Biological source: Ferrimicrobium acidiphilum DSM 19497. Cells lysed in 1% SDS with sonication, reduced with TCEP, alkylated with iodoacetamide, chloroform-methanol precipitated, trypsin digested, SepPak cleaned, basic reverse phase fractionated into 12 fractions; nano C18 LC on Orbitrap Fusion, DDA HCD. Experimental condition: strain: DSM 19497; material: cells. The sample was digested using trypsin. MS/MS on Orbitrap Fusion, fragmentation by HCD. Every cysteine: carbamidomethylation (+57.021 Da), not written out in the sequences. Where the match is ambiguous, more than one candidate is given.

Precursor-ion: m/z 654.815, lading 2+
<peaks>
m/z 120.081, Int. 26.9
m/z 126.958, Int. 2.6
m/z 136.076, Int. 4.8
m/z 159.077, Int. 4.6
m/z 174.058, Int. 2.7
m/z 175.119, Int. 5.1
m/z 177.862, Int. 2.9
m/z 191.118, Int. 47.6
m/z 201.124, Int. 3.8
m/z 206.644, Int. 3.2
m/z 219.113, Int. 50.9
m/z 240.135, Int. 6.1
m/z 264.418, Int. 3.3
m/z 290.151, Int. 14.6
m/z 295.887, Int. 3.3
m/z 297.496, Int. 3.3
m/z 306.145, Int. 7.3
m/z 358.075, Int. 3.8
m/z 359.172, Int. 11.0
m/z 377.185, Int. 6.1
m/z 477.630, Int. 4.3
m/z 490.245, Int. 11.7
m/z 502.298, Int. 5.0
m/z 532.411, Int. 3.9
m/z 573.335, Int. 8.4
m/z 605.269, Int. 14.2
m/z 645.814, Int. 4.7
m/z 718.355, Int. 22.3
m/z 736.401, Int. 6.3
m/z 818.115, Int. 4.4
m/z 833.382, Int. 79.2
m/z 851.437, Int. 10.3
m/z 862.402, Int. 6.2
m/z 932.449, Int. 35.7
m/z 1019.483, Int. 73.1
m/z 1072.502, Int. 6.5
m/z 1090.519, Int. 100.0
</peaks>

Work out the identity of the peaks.
mz,ion
120.081,Imm-F
159.077,int. AS
175.119,y1
191.118,a2
219.113,b2
290.151,b3
306.145,int. FAS
359.172,b4-H2O
377.185,b4
490.245,y3
605.269,y4
645.814,parent-H2O^2+
718.355,y5
833.382,y6
932.449,y7
1019.483,y8
1072.502,y9-H2O
1090.519,y9

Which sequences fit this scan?
AFASVDLDWER
Chance of being right: 0.99

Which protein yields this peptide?
GDP-mannose 4,6-dehydratase (gmd, A0A0D8FTD5), residues 258 to 268.

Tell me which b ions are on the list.
b2, b3 and b4.

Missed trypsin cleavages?
The peptide contains none.